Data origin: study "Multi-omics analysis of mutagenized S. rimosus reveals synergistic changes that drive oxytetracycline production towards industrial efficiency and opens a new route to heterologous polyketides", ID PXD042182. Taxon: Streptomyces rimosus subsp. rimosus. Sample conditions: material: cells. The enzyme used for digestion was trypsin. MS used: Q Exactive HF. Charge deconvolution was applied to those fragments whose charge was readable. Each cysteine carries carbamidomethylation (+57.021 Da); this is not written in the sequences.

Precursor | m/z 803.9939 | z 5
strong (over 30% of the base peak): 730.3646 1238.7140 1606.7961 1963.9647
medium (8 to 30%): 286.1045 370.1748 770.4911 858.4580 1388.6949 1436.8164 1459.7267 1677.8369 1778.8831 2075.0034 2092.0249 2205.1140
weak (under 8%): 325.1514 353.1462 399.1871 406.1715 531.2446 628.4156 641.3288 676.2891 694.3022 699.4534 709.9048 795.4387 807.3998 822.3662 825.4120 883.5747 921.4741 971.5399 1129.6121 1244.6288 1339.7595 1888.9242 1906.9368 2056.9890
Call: DTSINYQPTGSGAGITTFLQGQTAFAGSDSALKPEEVEK [fairly confident]
Modified residues: none
Theoretical neutral mass: 4014.9334 Da
Precursor mass error: -0.1 ppm
Matched intensity: 63%
Cleavages seen: 17 of 38
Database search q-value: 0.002
From protein: Phosphate-binding protein (pstS1, A0ABY3Z5U7)
Protein positions: 82-120
Species: Streptomyces rimosus
Observed mass: 4014.933 Da
Order taken from the database: D1-N5, P8-F18, G27-S28, S30-A31, P34-K39
Peaks accounted for:
ion	m/z
b3-H2O+	286.1045
b4-H2O+	399.1871
internal NYQ	406.1715
b5+	531.2446
b6-H2O+	676.2891
b6+	694.3022
y6+	730.3646
b7+	822.3662
y7+	858.4580
y8+	971.5399
y10+	1129.6121
y11+	1244.6288
y13+	1388.6949
y14+	1459.7267
y15+	1606.7961
y16+	1677.8369
y17+	1778.8831
y18-H2O+	1888.9242
y18+	1906.9368
y19+	1963.9647
y20-NH3+	2075.0034
y20+	2092.0249
y21+	2205.1140